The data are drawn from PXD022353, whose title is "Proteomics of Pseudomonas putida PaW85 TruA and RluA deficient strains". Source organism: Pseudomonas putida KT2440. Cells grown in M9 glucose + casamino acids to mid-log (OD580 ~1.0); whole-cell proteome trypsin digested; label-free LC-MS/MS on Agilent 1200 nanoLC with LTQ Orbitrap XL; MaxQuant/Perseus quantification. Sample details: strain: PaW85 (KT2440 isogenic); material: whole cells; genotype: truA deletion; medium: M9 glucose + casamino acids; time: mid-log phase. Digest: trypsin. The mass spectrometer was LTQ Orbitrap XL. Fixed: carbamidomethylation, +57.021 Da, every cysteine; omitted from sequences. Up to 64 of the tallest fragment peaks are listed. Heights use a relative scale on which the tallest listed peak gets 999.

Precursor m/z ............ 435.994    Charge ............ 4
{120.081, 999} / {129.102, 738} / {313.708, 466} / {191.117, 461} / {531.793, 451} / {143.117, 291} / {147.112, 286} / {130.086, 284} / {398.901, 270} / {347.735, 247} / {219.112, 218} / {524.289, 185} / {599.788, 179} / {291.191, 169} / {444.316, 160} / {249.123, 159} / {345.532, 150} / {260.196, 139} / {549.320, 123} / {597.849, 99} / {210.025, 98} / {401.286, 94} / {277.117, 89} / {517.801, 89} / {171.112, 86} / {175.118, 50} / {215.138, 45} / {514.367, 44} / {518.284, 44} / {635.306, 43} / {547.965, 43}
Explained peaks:
147.112: y1 +K
260.196: y2 +L
444.316: y4 +AI
291.191: y5^2 +H
347.735: y6^2 +L
524.289: y13^3
547.965: y14^3 +A
171.112: b2 +VA
129.102: y1-18
130.086: y1-17
143.117: a2
191.117: AF-28 internal
219.112: AF internal
249.123: FE-28 internal
277.117: FE internal
120.081: immonium F
Sequence: VAFELKEDDLHAILK
Match probability: 99%
Intensity explained: 67%
Bond coverage: 7 of 14
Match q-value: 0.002
Protein: DUF1456 family protein (PP_1190, Q88NL7)
Location: 95-109
Taxon: Pseudomonas putida
Measured neutral mass: 1739.947 Da
Residues whose order the peaks leave open: F3-D9, A12-I13